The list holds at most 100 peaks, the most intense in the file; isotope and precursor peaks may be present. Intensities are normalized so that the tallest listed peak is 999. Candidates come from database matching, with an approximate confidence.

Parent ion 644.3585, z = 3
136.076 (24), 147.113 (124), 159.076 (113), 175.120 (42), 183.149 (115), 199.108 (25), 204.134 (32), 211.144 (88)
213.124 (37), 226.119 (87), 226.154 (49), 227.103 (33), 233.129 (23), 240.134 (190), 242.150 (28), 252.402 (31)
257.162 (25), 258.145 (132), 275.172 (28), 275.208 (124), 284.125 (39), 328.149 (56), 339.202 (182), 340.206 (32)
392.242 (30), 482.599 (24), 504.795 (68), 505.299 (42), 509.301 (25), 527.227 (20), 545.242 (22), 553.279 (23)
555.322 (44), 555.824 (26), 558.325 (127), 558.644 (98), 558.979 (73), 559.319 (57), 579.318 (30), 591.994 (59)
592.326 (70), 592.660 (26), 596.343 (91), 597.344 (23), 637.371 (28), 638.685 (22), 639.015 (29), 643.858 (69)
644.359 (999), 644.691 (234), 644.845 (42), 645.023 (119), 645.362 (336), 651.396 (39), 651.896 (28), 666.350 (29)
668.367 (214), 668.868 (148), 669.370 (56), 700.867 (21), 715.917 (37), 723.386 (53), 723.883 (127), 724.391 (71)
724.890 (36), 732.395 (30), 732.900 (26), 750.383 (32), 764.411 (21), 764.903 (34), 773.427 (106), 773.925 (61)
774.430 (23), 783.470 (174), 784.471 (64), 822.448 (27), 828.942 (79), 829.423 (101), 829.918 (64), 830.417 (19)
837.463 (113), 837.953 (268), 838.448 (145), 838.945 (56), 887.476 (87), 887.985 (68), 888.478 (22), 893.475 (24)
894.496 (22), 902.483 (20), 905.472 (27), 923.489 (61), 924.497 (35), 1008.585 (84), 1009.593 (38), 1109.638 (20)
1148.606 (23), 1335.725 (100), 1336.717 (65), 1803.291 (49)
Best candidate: KEPIQPETPQPKPSVQK, probability 99%
Modified residues: none | Calculated monoisotopic mass: 1930.0524 Da | Precursor mass error: +0.7 ppm | Explained intensity: 66% | Bonds covered: 9 of 16 | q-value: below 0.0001
What each peak is:
m/z 644.359: precursor^3
m/z 644.691: precursor^3 iso1
m/z 668.367: y12^2
m/z 240.134: b2-H2O
m/z 339.202: internal PIQ
m/z 783.470: y7
m/z 668.868: y12^2 iso1
m/z 258.145: b2
m/z 723.883: y13-NH3^2
m/z 558.325: y5
m/z 147.113: y1
m/z 645.023: precursor^3 iso2
m/z 183.149: internal PI-CO
m/z 837.463: y15^2
m/z 1335.725: y12
m/z 558.644: y15^3
m/z 596.343: b5
m/z 211.144: internal PI
m/z 226.119: internal QP
m/z 1008.585: y9
m/z 828.942: b15^2
m/z 558.979: y15^3 iso1
m/z 724.391: y13-NH3^2 iso1
m/z 504.795: y9^2
m/z 1336.717: y12 iso1
m/z 784.471: y7 iso1
m/z 923.489: b8
m/z 669.370: y12^2 iso2
m/z 328.149: internal PET
m/z 723.386: y13-H2O^2
m/z 226.154: internal PK
m/z 555.322: y10^2
m/z 505.299: y9^2 iso1
m/z 1009.593: y9 iso1
m/z 724.890: y13-NH3^2 iso2
m/z 924.497: b8 iso1
m/z 227.103: internal EP
m/z 340.206: internal PIQ iso1
m/z 392.242: y7^2
m/z 732.395: y13^2
m/z 579.318: b5-NH3
m/z 639.015: precursor-NH3^3 iso1
m/z 666.350: internal PIQPET
m/z 637.371: internal PKPSVQ
m/z 242.150: internal IQ
m/z 275.172: y2
m/z 822.448: b7
m/z 905.472: b8-H2O
m/z 555.824: y10^2 iso1
m/z 732.900: y13^2 iso1
m/z 199.108: internal TP
m/z 257.162: y2-H2O
m/z 893.475: y16-NH3^2
m/z 597.344: b5 iso1
m/z 1148.606: b10
m/z 894.496: y8-NH3
m/z 638.685: precursor-NH3^3
m/z 1109.638: y10

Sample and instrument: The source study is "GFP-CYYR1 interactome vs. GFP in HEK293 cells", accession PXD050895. Sample species: Homo sapiens. The study asks which proteins interact with the previously uncharacterised protein CYYR1. HEK293 cells were transfected with GFP-CYYR1 or GFP alone, and lysates were purified on GFP-Trap resin and compared by label-free quantitative proteomics, with five biological replicates per condition. GFP-Trap pull-down from transfected HEK293 lysates, on-bead trypsin/LysC digestion, C18 StageTip desalting; nanoLC (50 cm C18, 91 min gradient) on Q Exactive HF-X, data-dependent top-20 HCD, label-free quantification. The sample: strain: HEK293; material: cell lysate; extract: GFP-Trap affinity pull-down. Enzymatic digestion was performed using trypsin. Fragment spectra were generated by HCD and measured on Q Exactive HF-X.